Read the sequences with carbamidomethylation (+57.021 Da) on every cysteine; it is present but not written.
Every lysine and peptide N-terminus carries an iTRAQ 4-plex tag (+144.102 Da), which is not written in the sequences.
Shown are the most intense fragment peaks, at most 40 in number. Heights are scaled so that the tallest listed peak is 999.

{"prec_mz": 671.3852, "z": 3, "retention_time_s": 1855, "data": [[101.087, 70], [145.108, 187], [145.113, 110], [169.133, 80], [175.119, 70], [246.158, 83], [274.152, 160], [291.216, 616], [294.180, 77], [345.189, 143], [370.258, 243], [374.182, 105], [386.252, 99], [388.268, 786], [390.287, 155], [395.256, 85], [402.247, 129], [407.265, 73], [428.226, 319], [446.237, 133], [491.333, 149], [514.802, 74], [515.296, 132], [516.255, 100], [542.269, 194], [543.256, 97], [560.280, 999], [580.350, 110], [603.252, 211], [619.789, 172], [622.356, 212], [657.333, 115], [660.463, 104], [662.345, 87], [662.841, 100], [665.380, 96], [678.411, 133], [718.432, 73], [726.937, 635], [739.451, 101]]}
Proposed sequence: EATNPPVIQEEKPK
Probability correct: 99%
Not ruled out: nothing close
Chemical formula: C81[13C]9H150N21[15N]3O27
Precursor mass error: +1.1 ppm
Matched intensity: 76%
Bond coverage: 10 of 13
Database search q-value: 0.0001
Ions assigned: {"b4": 560.28, "y2": 388.27, "y10^2+": 726.94, "y1": 291.22, "b3-H2O": 428.23, "y2-H2O": 370.26, "b4-H2O": 542.27, "cleaved tag": 145.11, "b1": 274.15, "b2": 345.19, "b3": 446.24, "y9^2+": 678.41, "y6-NH3^2+": 515.30, "int. EK": 402.25, "b5": 657.33, "y7^2+": 580.35, "y3": 660.46, "y4-H2O^2+": 386.25, "b4-NH3": 543.26, "parent-H2O^3+": 665.38, "y4^2+": 395.26, "a1": 246.16, "int. PPV": 294.18, "y6-H2O^2+": 514.80, "int. PPVI": 407.27}

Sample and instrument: Organism: Homo sapiens. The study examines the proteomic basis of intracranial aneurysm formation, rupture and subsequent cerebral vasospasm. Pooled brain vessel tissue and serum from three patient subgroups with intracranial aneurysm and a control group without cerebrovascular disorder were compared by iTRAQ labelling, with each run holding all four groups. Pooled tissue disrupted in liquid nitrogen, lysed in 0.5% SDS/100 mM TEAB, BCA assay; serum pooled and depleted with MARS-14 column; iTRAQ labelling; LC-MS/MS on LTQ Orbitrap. Sample details: material: brain vessel tissue; groups in itraq mix: control and three intracranial aneurysm subgroups (pooled). Digest: trypsin. The instrument in this experiment was LTQ Orbitrap; ions were fragmented by HCD.